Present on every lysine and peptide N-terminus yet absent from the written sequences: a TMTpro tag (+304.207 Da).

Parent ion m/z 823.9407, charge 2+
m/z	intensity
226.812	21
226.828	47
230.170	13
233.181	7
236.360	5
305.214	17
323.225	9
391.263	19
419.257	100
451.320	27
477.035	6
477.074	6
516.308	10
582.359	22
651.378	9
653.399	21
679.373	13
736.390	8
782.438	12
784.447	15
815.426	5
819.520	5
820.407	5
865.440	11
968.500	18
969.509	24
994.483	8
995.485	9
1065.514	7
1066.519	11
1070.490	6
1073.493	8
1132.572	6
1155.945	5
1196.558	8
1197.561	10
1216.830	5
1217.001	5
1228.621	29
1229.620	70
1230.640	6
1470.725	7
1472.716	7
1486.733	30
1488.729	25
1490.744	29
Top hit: NPYGEEAMK (prob. 99%)
PTMs: only the fixed ones
Formula: C60[13C]14H117N13[15N]4O22S
Calculated mass: 1645.8631 Da
Error: +2.3 ppm
Explained intensity: 49%
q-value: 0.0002
Protein match: Putative lipoprotein (Bd0296, Q6MR05)
Matched peaks: 305.21 is tag ion; 391.26 is a1; 419.26 is b1; 451.32 is y1; 516.31 is b2; 582.36 is y2; 651.38 is a3; 653.40 is y3; 679.37 is b3; 736.39 is b4; 782.44 is y4; 815.43 is precursor-NH3++; 865.44 is b5; 968.50 is y6; 994.48 is b6; 995.49 is b6 13C; 1065.51 is b7; 1196.56 is b8; 1197.56 is b8 13C; 1228.62 is y8

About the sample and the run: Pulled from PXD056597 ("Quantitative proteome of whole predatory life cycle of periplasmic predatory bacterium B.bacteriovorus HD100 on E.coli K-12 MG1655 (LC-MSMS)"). Sample origin: Bdellovibrio bacteriovorus HD100. The protease used was trypsin. Acquisition was done on Orbitrap Fusion Lumos.